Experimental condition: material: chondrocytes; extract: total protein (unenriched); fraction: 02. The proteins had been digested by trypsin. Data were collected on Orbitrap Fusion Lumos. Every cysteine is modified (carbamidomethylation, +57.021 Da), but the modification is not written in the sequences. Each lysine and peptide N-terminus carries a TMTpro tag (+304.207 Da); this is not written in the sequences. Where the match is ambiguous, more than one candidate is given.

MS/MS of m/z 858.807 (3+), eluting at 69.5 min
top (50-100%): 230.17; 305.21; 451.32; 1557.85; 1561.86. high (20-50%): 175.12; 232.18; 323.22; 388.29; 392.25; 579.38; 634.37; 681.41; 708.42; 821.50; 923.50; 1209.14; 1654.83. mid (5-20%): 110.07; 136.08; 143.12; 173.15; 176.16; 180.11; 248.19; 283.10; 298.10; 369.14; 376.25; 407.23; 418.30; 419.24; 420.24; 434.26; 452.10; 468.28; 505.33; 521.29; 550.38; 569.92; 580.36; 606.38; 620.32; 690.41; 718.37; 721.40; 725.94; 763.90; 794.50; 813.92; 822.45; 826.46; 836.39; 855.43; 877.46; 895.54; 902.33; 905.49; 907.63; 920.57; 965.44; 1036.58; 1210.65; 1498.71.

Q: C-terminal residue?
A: That is lysine (K).

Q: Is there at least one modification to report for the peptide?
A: The answer is no.

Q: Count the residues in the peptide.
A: 14 residues long.

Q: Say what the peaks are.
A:
ion	m/z
intact tag	305.21
a1	392.25
b1	420.24
y1	451.32
a2	521.29
y2	579.38
b3	620.32
y3-18	690.41
y3	708.42
b8(2+)	763.90
y4	821.50
b5	836.39
b10(2+)	877.46
y5	920.57
b6	965.44
b9	1654.83

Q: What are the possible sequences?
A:
- DEASEEKEQVLEQK, probability 0.99

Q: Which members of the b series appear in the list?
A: b1, b3, b5, b6, b8, b9 and b10.